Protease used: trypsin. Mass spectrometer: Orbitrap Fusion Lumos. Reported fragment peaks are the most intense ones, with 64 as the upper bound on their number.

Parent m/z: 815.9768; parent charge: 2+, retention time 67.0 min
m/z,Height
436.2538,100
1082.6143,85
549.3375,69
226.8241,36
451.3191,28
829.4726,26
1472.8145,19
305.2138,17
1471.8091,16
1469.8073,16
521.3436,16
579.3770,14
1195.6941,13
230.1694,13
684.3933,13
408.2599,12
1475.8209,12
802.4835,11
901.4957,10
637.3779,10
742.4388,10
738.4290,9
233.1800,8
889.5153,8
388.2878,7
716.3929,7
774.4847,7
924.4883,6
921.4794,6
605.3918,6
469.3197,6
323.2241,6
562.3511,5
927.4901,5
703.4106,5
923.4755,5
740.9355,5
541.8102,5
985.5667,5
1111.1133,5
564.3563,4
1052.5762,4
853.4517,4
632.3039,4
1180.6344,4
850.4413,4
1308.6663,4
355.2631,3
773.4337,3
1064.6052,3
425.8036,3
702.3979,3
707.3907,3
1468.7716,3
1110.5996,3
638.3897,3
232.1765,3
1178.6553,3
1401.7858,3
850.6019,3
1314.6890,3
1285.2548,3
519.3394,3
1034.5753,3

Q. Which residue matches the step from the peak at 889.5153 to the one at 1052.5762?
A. A gap of 163.0609 fits tyrosine (Y), residue mass 163.0633.

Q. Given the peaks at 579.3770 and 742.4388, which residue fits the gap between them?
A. The distance between the peaks is 163.0618, which fits the residue mass of tyrosine (Y), 163.0633.

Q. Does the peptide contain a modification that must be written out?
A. Yes: a TMTpro tag on the N-terminus and a TMTpro tag on K9.

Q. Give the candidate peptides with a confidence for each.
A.
* [TMTpro]-MIPGVSYQK[TMTpro] - confident, 99%

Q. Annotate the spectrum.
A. 451.3191: y1, 579.3770: y2, 742.4388: y3, 829.4726: y4, 985.5667: y6, 1082.6143: y7, 541.8102: y7^2, 1195.6941: y8, 436.2538: b1, 549.3375: b2, 703.4106: b4, 802.4835: b5, 889.5153: b6, 1052.5762: b7, 1180.6344: b8, 562.3511: y2-NH3, 1064.6052: y7-H2O, 408.2599: a1, 521.3436: a2, 774.4847: a5, 632.3039: internal PGVSYQ, 305.2138: whole tag

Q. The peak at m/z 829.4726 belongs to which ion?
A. The ion y4 accounts for m/z 829.4726: the last 4 residues (SYQK), charge 1+.

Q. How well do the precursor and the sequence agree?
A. m/z calculated: 815.9777. Resulting error: -1.2 ppm.